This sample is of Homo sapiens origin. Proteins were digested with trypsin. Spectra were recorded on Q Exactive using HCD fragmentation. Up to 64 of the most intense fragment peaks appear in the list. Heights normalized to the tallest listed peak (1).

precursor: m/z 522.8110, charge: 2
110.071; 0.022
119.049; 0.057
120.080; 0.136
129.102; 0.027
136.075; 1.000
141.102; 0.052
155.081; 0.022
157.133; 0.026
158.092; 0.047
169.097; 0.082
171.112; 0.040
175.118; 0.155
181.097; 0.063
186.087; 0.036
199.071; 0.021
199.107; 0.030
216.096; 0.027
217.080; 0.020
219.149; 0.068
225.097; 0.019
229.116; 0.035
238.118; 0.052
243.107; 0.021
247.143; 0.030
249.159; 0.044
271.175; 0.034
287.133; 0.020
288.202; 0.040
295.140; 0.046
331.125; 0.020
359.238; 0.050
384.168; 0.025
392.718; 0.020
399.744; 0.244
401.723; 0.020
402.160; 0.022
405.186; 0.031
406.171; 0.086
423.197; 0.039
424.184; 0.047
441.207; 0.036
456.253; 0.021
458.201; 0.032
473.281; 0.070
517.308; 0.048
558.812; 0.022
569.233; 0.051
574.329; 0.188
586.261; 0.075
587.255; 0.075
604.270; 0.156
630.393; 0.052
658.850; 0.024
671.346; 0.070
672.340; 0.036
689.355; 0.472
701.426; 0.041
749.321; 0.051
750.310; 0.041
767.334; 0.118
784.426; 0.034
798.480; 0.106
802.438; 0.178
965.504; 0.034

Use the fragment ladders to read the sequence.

Precursor: m/z 522.8110; charge: 2+; neutral mass: 1043.607 Da.

y series, read from the C-terminus, starting from water plus a proton (19.018):
y1 175.118: +156.100 = R
y2 288.202: +113.084 = L/I
y3 359.238: +71.036 = A
y5 517.308: +158.070 = maybe A + S, or G + T; order not shown
y6 630.393: +113.085 = L/I
y7 701.426: +71.033 = A
y8 798.480: +97.054 = P
Spacing between the final y ion and MH+: 246.13 = maybe F + V; order not shown

That gives {246.13}PAL{158.070}ALR; these steps do not settle the rest. I and L are not distinguished.

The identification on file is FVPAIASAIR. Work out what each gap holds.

The gap of 246.13 is FV, calculated 246.137.
The gap of 158.070 is AS, calculated 158.069.
The peptide's calculated mass is 1043.613 Da.

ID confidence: 0.99
Identified fragments: y8++ = 399.744, y1 = 175.118, F immonium = 120.080, y8 = 798.480, a2 = 219.149, y6 = 630.393, y3 = 359.238, y5 = 517.308, y1-NH3 = 158.092, y7 = 701.426, y2 = 288.202, y2-NH3 = 271.175, b2 = 247.143